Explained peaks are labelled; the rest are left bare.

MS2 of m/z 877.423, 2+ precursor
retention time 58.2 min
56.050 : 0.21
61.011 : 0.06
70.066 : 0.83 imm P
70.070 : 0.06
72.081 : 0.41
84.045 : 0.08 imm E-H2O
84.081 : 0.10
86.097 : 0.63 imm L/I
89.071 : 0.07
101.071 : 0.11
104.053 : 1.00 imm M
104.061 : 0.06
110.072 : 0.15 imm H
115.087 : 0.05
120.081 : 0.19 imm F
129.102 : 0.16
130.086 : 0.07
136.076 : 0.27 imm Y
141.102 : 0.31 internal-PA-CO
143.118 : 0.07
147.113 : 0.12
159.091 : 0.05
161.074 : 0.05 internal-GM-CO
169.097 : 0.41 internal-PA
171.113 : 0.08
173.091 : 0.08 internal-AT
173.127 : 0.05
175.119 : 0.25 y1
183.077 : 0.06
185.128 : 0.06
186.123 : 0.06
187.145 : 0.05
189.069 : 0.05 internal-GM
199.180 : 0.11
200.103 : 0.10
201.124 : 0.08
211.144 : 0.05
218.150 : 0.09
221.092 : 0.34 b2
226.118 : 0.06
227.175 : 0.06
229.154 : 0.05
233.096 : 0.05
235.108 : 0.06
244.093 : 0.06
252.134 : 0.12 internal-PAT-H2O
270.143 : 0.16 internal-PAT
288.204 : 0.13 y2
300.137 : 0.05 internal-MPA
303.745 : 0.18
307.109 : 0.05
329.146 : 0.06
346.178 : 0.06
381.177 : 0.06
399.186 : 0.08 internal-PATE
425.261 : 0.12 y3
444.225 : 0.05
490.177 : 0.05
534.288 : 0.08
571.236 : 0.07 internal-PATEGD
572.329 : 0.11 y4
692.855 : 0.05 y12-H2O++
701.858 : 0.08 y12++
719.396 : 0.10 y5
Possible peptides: {"YGMPATEGDIFFHIR": "high, 99%"}
Formula: C81H116N20O22S
Calculated monoisotopic mass: 1752.8294 Da
Neutral mass: 1752.831 Da

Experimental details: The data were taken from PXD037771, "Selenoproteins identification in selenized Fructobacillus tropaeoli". The sample analysed here came from Fructobacillus tropaeoli. The study examines how the lactic acid bacterium Fructobacillus tropaeoli CRL 2034 makes selenoproteins. Cells were grown with 0 or 5 ppm selenium, and their cell-free extracts were separated by size-exclusion chromatography with selenium detection by ICP-MS. The main selenium peak was then digested and analysed by shotgun proteomics. Conditions of this sample: strain: CRL 2034; material: cell-free extract; medium: MRSf; time: 24 h growth; extract: size-exclusion chromatography selenium peak fraction, trypsin digest. enzyme=trypsin. How were the spectra acquired? On Q Exactive HF, using HCD.